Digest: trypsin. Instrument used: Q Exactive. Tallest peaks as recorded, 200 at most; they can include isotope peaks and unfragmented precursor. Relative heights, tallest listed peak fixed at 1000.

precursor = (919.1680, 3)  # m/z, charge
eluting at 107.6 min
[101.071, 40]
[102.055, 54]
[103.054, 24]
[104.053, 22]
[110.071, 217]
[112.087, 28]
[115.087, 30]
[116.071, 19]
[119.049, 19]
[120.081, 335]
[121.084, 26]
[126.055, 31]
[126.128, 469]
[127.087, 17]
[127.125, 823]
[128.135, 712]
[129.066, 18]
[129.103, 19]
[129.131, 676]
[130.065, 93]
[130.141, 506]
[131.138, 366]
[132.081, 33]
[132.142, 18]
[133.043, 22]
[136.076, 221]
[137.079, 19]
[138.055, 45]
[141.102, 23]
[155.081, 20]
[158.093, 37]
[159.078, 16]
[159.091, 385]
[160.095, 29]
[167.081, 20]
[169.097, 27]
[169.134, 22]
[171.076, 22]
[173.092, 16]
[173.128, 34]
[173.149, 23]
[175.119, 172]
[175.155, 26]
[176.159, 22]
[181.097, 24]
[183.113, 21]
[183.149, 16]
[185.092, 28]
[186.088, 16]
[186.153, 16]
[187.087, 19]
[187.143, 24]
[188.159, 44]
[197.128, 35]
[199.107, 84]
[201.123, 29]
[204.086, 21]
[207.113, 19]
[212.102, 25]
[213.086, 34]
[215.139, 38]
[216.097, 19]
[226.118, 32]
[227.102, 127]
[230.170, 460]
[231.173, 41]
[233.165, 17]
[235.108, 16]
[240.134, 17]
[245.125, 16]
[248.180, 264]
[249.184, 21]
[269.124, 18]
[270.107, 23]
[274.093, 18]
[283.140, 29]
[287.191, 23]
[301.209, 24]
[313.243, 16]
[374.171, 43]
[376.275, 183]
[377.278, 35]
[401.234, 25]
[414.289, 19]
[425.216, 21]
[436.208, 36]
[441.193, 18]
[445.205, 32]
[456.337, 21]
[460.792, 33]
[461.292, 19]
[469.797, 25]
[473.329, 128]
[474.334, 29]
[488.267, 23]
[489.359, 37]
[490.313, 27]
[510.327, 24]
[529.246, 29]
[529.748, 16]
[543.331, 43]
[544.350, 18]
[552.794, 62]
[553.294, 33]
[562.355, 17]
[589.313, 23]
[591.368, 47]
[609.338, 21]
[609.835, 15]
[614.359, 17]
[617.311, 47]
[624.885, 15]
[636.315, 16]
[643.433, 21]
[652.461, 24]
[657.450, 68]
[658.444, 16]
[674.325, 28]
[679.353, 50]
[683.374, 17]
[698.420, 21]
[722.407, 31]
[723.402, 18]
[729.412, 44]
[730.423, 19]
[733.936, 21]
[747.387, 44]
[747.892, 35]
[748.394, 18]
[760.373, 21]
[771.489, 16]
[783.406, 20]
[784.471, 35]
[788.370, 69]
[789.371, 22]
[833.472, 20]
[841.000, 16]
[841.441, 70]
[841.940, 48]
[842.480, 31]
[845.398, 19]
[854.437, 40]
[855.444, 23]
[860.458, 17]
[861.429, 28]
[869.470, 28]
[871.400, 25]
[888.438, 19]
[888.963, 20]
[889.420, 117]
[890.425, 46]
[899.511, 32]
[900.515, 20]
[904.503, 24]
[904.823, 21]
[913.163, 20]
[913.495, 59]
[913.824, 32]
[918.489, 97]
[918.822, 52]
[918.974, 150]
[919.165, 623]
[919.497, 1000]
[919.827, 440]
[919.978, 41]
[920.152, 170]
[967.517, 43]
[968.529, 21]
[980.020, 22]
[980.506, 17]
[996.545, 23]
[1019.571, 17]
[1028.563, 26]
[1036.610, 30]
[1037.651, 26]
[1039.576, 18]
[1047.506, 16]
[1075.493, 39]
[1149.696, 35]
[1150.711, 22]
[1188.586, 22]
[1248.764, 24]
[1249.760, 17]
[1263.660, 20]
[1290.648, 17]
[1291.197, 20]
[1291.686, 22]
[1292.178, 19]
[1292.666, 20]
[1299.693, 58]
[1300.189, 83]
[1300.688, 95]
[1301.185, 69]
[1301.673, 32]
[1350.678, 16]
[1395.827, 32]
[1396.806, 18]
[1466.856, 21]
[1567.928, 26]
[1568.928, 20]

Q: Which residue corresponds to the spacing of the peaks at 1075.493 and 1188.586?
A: The distance between the peaks is 113.093, which fits the residue mass of leucine or isoleucine (L/I), 113.084.

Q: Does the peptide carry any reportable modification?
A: Yes. What should be reported: a TMT 6/10/11-plex tag on the N-terminus and a TMT 6/10/11-plex tag on K15.

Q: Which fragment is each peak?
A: 101.07 immonium Q, 102.06 immonium E, 112.09 immonium R-17, 120.08 immonium F, 121.08 immonium F+i, 126.13 reporter, 127.13 reporter, 128.14 reporter, 129.13 reporter, 130.14 reporter, 131.14 reporter, 132.14 reporter+i, 158.09 y(1)-17, 159.09 immonium W, 160.10 immonium W+i, 175.12 y(1), 230.17 tag ion, 231.17 tag ion+i, 287.19 b(1), 401.23 b(2), 488.27 b(3), 589.31 a(4), 617.31 b(4), 624.89 y(9)(2+), 657.45 int VLK[TMT6plex]S, 674.33 b(5), 679.35 y(6), 698.42 y(10)(2+), 733.94 y(11)(2+), 760.37 a(6), 784.47 y(12)(2+), 788.37 b(6), 789.37 b(6)+i, 841.00 y(13)(2+), 861.43 a(7), 871.40 b(7)-18, 889.42 b(7), 890.43 b(7)+i, 913.16 precursor-18(3+), 913.50 precursor-17(3+), 913.82 precursor-17(3+)+i, 919.17 precursor(3+), 919.50 precursor(3+)+i, 919.83 precursor(3+)+2i, 1019.57 y(7)-17, 1036.61 y(7), 1047.51 a(8), 1075.49 b(8), 1149.70 y(8), 1188.59 b(9), 1248.76 y(9), 1249.76 y(9)+i, 1291.20 b(20)(2+), 1395.83 y(10), 1466.86 y(11), 1567.93 y(12), 1568.93 y(12)+i

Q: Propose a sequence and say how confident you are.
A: [TMT6plex]-GNSEGNTWLTAFVLK[TMT6plex]SFAQAR
Posterior probability: 99%

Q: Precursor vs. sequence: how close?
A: The error is -1.4 ppm relative to the theoretical m/z of 919.1692.

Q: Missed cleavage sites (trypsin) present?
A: The sequence shows 1: after K15.

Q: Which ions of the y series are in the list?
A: y1, y6, y7, y8, y9, y10, y11, y12 and y13.

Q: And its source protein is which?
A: Alpha-2-macroglobulin (A2M, Q7SIH1), residues 1070 to 1090.